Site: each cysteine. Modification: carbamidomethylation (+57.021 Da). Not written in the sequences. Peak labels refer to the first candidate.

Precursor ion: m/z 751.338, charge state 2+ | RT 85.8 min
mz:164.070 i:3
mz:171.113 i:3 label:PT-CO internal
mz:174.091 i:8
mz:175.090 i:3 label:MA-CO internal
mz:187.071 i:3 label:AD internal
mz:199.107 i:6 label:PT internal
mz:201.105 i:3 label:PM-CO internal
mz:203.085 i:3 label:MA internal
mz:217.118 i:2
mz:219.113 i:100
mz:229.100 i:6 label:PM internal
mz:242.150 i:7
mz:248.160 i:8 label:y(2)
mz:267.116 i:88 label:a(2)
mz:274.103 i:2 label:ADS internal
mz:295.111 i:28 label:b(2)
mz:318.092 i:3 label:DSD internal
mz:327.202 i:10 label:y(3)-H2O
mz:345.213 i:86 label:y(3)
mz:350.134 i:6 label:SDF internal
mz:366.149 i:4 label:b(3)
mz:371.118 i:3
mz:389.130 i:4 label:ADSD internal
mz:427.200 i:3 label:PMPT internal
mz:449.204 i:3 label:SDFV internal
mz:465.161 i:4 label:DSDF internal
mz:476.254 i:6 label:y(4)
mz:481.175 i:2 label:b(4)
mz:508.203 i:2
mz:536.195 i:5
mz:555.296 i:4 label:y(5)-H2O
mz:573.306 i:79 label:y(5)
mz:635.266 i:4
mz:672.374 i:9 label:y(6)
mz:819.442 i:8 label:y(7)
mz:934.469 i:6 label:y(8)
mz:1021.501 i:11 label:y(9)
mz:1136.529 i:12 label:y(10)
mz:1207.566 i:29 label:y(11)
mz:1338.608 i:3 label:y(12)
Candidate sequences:
- YMADSDFVPMPTK, probability 99%
Modifications: none
Theoretical neutral mass: 1500.6629 Da
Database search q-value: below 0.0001
Organism: Ruegeria pomeroyi

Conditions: The study's record names Alteromonas macleodii and Ruegeria pomeroyi DSS-3. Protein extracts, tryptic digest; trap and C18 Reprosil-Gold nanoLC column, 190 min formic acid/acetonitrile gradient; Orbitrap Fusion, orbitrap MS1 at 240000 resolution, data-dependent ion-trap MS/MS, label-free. Experimental condition: strain: DSS-3; material: cells; medium: glucose + acetate. Digestion protease: trypsin. The spectra were recorded on Orbitrap Fusion.